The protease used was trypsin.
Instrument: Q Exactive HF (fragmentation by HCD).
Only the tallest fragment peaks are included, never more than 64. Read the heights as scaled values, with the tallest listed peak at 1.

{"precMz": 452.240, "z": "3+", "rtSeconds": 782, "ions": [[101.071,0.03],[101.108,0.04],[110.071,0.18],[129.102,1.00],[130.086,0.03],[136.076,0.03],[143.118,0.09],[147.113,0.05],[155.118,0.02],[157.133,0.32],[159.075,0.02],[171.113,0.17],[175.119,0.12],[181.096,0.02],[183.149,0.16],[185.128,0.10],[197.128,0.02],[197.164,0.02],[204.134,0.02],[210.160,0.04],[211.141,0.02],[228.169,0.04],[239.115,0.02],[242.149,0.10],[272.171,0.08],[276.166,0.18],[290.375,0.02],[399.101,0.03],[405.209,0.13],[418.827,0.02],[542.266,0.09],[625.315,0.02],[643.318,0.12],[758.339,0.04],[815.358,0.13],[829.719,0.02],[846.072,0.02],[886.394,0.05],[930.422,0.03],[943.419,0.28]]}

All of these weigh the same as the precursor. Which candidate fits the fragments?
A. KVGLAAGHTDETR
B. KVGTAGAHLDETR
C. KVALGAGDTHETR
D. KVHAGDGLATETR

C

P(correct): 99%
Peaks accounted for: 101.108 is a1, 110.071 is immonium H, 175.119 is y1, 210.160 is b2-H2O, 211.141 is b2-NH3, 228.169 is b2, 242.149 is internal ALG, 276.166 is y2, 405.209 is y3, 542.266 is y4, 625.315 is y5-H2O, 643.318 is y5, 758.339 is y6, 815.358 is y7, 886.394 is y8, 943.419 is y9